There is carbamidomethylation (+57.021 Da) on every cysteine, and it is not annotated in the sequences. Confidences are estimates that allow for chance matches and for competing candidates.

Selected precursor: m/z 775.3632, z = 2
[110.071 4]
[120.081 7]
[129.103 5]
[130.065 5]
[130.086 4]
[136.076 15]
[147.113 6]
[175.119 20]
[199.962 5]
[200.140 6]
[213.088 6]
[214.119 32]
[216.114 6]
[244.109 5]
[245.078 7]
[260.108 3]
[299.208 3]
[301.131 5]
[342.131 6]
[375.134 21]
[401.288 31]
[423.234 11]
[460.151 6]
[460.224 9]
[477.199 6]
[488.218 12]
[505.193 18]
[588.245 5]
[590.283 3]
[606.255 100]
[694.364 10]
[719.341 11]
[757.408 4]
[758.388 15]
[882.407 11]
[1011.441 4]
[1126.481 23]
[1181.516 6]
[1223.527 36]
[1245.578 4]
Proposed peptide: GGVIPN(+0.98)EYIPSCDK
Confidence: 0.99
Molecular formula: C67H104N16O24S | Monoisotopic mass: 1548.7130 Da | Error: -0.7 ppm | From protein: Elongation factor G (fusA, A0A0B7GY56) | Protein positions: 526-539 | Precursor neutral mass: 1548.712 Da
Labelled peaks: 147.113 (y1 +K), 606.255 (y5), 719.341 (y6 +I), 882.407 (y7 +Y), 1011.441 (y8 +E), 1126.481 (y9 +N(+0.98)), 1223.527 (y10 +P), 214.119 (b3 +GGV), 129.103 (y1-H2O), 130.086 (y1-NH3), 588.245 (y5-H2O), 213.088 (internal-PN(+0.98)), 245.078 (internal-N(+0.98)E), 342.131 (internal-PN(+0.98)E), 460.151 (internal-PSCD), 505.193 (internal-PN(+0.98)EY), 136.076 (imm(Y))

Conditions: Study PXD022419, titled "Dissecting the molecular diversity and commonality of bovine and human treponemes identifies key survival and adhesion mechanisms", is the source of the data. Recorded for this sample: organism: Treponema phagedenis; material: cell pellet. Protease used: trypsin. The instrument was Q Exactive.